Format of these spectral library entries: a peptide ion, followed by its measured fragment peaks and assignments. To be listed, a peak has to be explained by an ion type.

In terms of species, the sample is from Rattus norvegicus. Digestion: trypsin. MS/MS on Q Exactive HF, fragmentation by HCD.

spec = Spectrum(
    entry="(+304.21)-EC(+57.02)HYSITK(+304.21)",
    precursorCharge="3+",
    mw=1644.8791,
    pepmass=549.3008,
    mz_array=[136.076,223.108,251.103,270.102,273.134,298.097,301.130,305.214,366.177,406.262,434.257,447.709,451.320,482.220,491.225,552.368,566.293,594.288,665.452,703.353,731.347,752.484,915.549],
    intensity_array=[66,3,5,7,4,9,5,31,35,8,62,4,46,16,8,44,33,100,10,17,23,17,4],
    annotation=["imm(Y)","YS-CO internal","YS internal","C(+57.02)H-CO internal","HY-CO internal","C(+57.02)H internal","HY internal","whole tag","b3++","a1","b1","b4++","y1","b5-H2O++","b5++","y2","a2","b2","y3","a3","b3","y4","y5"]
)
Probability correct: 99%

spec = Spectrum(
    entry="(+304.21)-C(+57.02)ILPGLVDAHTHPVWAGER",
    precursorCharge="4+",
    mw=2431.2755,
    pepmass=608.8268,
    mz_array=[155.082,159.092,169.134,175.119,197.129,209.103,221.104,235.119,239.114,268.166,305.214,324.130,361.183,367.234,383.208,432.220,437.250,454.246,465.245,482.260,550.335,578.329,601.273,618.300,663.419,691.414,717.369,814.421,845.489,951.480,1052.528,1189.586,1260.624,1375.650],
    intensity_array=[24,5,6,14,5,6,3,3,7,16,14,4,3,3,3,5,15,3,100,4,20,53,3,11,3,13,3,45,3,16,13,5,4,4],
    annotation=["PG internal","imm(W)","PV-CO internal","y1","PV internal","AH internal","HT-H2O internal","HP internal","HT internal","LPG internal","whole tag","DAH internal","y3","PGLV internal","PVW internal","y4","a1","PVWA internal","b1","PGLVD internal","a2","b2","y5-NH3","y5","a3","b3","y6","y7","b5","y8","y9","y10","y11","y12"]
)
Probability correct: 99%

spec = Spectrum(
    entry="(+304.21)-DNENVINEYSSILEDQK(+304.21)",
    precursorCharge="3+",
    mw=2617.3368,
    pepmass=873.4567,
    mz_array=[136.076,173.128,201.123,215.139,216.098,226.082,228.134,243.134,244.093,305.214,357.177,407.156,420.241,451.320,534.284,562.352,579.378,663.327,694.406,749.375,777.370,805.438,823.448,848.443,876.438,936.532,989.522,1103.565,1232.607],
    intensity_array=[37,5,5,6,13,21,13,7,41,27,13,10,23,68,13,18,28,27,29,8,100,8,24,21,96,20,39,9,10],
    annotation=["imm(Y)","SI-CO internal","SI internal","LE-CO internal","NE-CO internal","NE-H2O internal","IN internal","LE internal","NE internal","whole tag","INE internal","NEY internal","b1","y1","b2","y2-NH3","y2","b3","y3","a4","b4","y4-H2O","y4","a5","b5","y5","b6","b7","b8"]
)
Probability correct: 99%

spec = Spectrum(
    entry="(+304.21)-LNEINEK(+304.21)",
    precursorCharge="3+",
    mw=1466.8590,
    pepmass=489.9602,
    mz_array=[216.098,226.082,226.164,244.093,281.679,305.214,390.303,418.298,451.319,504.346,532.341,562.352,580.362,633.389,643.373,661.383,677.378,694.405,746.474,774.468],
    intensity_array=[6,13,3,6,3,53,19,57,52,10,92,7,20,43,5,100,14,23,3,3],
    annotation=["NE-CO internal","NE-H2O internal","y1++","NE internal","y2-H2O++","whole tag","a1","b1","y1","a2","b2","y2-H2O","y2","a3","b3-H2O","b3","y3-NH3","y3","a4","b4"]
)
Probability correct: 98%